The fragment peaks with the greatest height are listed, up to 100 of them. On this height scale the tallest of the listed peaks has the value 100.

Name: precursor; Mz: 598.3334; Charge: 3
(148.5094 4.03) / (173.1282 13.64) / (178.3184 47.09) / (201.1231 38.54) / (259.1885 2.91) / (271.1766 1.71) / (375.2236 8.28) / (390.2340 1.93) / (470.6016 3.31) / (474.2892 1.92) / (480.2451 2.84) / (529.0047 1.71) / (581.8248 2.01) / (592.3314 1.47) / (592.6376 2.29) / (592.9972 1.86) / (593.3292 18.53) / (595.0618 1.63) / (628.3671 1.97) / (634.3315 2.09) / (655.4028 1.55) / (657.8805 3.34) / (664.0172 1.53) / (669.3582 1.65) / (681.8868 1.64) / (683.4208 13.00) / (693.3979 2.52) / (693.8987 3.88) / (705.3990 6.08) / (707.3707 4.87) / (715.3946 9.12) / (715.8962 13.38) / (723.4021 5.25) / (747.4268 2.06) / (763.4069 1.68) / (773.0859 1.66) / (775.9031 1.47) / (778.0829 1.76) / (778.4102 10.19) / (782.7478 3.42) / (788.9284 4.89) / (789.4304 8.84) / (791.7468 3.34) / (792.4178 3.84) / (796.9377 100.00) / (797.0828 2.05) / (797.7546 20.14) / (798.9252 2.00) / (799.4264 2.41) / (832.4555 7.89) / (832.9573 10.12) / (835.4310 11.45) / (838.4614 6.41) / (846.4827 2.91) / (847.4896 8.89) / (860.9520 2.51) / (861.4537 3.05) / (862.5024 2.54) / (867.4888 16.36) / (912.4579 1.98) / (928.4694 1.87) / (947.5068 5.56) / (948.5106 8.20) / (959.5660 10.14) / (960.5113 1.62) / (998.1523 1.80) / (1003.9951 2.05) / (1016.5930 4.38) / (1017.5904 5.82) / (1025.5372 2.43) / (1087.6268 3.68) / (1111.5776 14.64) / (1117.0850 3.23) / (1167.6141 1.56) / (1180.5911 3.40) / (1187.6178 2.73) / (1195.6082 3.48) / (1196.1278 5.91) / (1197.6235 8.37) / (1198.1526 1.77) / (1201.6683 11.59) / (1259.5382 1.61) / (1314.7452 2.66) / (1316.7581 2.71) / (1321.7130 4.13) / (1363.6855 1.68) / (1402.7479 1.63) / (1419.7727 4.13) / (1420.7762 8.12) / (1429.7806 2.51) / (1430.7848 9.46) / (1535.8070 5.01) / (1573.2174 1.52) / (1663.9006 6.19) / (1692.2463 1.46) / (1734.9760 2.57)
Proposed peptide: TVFDLNAGIYLPVDKK 0.99
Modifications: none
Elemental formula: C84H133N19O24
Mass error: +0.7 ppm
Explained intensity: 66%
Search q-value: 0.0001
Observed mass: 1791.978 Da
Order not fixed by the main ion series: L11-P12
Peak assignments: 173.1282 is a2; 201.1231 is b2; 259.1885 is z2; 375.2236 is z3+H; 390.2340 is y3; 474.2892 is z4+H; 480.2451 is c4; 592.3314 is precursor-H2O+++; 593.3292 is c5; 657.8805 is z12++; 683.4208 is z6; 707.3707 is c6; 715.3946 is z13++; 715.8962 is z13++ isotope; 723.4021 is y13++; 778.4102 is c7; 788.9284 is z14++; 789.4304 is z14++ isotope; 796.9377 is y14++; 832.4555 is c15++; 832.9573 is c15++ isotope; 835.4310 is c8; 838.4614 is z15++; 846.4827 is z7; 847.4896 is z7+H; 862.5024 is y7; 947.5068 is c9-H; 948.5106 is c9; 959.5660 is z8; 1016.5930 is z9; 1017.5904 is z9+H; 1087.6268 is z10; 1111.5776 is c10; 1201.6683 is z11; 1314.7452 is z12; 1321.7130 is c12; 1419.7727 is c13-H; 1420.7762 is c13; 1429.7806 is z13; 1430.7848 is z13+H; 1535.8070 is c14; 1663.9006 is c15

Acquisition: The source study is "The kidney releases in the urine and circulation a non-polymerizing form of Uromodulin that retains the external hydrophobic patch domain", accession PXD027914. enzyme=trypsin. MS2 fragmentation method: EThcD.